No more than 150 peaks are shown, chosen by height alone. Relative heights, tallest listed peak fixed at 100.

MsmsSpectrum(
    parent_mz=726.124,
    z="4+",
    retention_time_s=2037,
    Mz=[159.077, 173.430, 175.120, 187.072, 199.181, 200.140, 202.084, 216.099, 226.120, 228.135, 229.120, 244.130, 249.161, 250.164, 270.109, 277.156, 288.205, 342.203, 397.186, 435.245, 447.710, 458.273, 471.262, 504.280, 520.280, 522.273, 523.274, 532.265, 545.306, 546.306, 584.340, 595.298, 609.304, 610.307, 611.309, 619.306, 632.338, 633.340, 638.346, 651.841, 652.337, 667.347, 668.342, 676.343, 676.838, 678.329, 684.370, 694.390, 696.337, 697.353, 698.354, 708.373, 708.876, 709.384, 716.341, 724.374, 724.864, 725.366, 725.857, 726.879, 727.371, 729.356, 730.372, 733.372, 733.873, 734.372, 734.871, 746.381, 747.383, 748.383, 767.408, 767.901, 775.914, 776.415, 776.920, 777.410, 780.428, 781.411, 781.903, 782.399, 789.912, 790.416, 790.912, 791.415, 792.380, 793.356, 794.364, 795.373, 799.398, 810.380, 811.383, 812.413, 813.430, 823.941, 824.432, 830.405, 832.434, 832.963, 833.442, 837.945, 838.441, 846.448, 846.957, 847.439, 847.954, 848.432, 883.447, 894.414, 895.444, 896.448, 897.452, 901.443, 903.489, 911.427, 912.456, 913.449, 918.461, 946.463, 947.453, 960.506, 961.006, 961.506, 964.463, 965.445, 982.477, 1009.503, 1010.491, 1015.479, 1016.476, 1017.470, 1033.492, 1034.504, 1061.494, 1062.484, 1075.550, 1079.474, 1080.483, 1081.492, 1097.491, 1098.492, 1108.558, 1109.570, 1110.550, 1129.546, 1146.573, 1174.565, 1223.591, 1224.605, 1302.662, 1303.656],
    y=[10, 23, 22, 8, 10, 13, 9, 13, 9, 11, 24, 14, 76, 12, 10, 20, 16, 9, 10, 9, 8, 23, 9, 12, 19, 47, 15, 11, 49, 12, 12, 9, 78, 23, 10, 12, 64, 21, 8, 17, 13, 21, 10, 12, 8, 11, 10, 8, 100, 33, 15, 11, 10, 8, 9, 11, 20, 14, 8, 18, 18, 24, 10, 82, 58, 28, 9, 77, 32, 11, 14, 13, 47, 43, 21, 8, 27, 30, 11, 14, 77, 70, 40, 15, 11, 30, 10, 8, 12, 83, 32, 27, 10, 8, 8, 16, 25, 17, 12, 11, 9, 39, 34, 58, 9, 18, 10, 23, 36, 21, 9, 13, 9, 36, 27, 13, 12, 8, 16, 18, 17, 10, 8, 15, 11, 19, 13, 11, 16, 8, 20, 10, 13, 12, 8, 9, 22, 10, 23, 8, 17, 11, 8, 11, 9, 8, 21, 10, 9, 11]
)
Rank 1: YIKDFIDNVDKNIIIDATNSSSM[Oxidation]LR (prob. 99%)
Modifications: oxidation on M23; Formula: C126H205N33O43S; Calculated monoisotopic mass: 2900.4590 Da; Matched intensity: 66%; Bonds covered: 22 of 24; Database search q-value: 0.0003; From protein: DNA polymerase III, beta subunit (dnaN, D5RAM5); Residues whose order the peaks leave open: Y1-I2, K3-D4
Assignments: 159.08 (internal DA-CO), 175.12 (y1), 187.07 (internal DA), 200.14 (internal NI-CO), 202.08 (internal NS), 216.10 (internal TN), 228.14 (internal NI), 229.12 (internal ID), 244.13 (internal KD), 249.16 (a2), 250.16 (a2+i), 277.16 (b2), 288.21 (y2), 342.20 (internal IID), 397.19 (y7-NH3^2), 435.25 (y3), 447.71 (y8-NH3^2), 458.27 (y4-CH4SO), 504.28 (internal IKDF), 520.28 (b4), 522.27 (y4), 523.27 (y4+i), 545.31 (y5-CH4SO), 546.31 (y5-CH4SO+i), 609.30 (y5), 610.31 (y5+i), 611.31 (y5+2i), 632.34 (y6-CH4SO), 633.34 (y6-CH4SO+i), 667.35 (b5), 676.34 (b11^2), 676.84 (b11^2+i), 678.33 (y6-H2O), 696.34 (y6), 724.37 (b12-H2O^2), 733.37 (b12^2), 733.87 (b12^2+i), 734.37 (b12^2+2i), 734.87 (b12^2+3i), 746.38 (y7-CH4SO), 747.38 (y7-CH4SO+i), 748.38 (y7-CH4SO+2i), 780.43 (b6), 781.41 (b13-NH3^2), 789.91 (b13^2), 790.42 (b13^2+i), 790.91 (b13^2+2i), 791.42 (b13^2+3i), 792.38 (y7-H2O), 793.36 (y7-NH3), 794.36 (y7-NH3+i), 795.37 (y7-NH3+2i), 810.38 (y7), 811.38 (y7+i), 837.95 (b14-NH3^2), 838.44 (b14-NH3^2+i), 846.45 (b14^2), 894.41 (y8-NH3), 895.44 (b7), 896.45 (b7+i), 897.45 (b7+2i), 911.43 (y8), 918.46 (y9-CH4SO), 960.51 (b16^2), 961.01 (b16^2+i), 961.51 (b16^2+2i), 964.46 (y9-H2O), 965.45 (y9-NH3), 982.48 (y9), 1009.50 (b8), 1033.49 (y10-CH4SO), 1034.50 (y10-CH4SO+i), 1079.47 (y10-H2O), 1080.48 (y10-NH3), 1081.49 (y10-NH3+i), 1097.49 (y10), 1098.49 (y10+i), 1108.56 (b9), 1109.57 (b9+i), 1146.57 (y11-CH4SO), 1223.59 (b10)

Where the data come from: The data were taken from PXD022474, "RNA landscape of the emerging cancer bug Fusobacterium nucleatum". The biological source of the sample is Fusobacterium nucleatum subsp. nucleatum ATCC 23726. Recorded for this sample: strain: ATCC 23726. Digested with trypsin. Spectra were recorded on Orbitrap Fusion using HCD fragmentation.